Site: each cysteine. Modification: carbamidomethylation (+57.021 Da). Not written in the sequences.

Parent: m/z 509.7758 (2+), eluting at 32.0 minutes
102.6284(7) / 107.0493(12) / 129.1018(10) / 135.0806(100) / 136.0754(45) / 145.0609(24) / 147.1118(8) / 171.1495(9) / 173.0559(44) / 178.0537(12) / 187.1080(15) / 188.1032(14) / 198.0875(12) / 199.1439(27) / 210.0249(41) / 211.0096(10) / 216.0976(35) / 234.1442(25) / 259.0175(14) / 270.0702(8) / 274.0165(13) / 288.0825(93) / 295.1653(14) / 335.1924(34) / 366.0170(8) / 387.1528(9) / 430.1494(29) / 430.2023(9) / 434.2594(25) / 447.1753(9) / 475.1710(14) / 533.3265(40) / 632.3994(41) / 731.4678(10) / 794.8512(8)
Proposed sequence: DGDVVVVTSK
Reliability: firm, 99%
Calculated mass: 1017.5342 Da
Matched intensity: 49%
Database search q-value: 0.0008
Neutral mass: 1017.537 Da
Annotated peaks:
y1-H2O 129.1018
a2 145.0609
y1 147.1118
internal-VV-CO 171.1495
b2 173.0559
internal-VV 199.1439
y2 234.1442
b3-H2O 270.0702
b3 288.0825
y3 335.1924
b4 387.1528
y4 434.2594
y5 533.3265
y6 632.3994
y7 731.4678

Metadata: Proteins were subjected to digestion with trypsin. Note that the data were acquired on orbitrap with HCD fragmentation.